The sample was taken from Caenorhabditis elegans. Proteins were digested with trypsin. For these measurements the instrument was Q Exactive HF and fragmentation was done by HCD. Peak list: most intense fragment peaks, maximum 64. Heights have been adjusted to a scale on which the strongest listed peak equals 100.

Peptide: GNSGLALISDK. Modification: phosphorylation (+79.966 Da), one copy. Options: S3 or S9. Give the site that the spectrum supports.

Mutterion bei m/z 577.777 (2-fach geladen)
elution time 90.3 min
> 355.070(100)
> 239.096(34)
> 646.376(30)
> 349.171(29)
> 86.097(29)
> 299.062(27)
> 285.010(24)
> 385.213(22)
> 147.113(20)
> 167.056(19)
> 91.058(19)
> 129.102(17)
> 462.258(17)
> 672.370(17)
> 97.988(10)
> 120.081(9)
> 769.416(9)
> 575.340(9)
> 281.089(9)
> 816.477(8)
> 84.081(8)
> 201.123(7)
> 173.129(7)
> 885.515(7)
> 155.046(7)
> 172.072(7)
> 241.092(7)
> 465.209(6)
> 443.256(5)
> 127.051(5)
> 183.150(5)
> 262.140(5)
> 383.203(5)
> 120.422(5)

For y3 at 349.171, y4 at 462.258 and y6 at 646.376, S3 gives a match and placement on S9 gives none. It is on S3, making the peptide GNS(ph)GLALISDK.

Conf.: almost certain
Fragment ions: 84.081 -> imm. K-17, 86.097 -> imm. L/I, 129.102 -> y1-18, 147.113 -> y1, 155.046 -> b2-17, 172.072 -> b2, 241.092 -> b3-98, 262.140 -> y2, 349.171 -> y3, 443.256 -> y9-98^2, 462.258 -> y4, 575.340 -> y5, 646.376 -> y6, 816.477 -> y8, 885.515 -> y9-98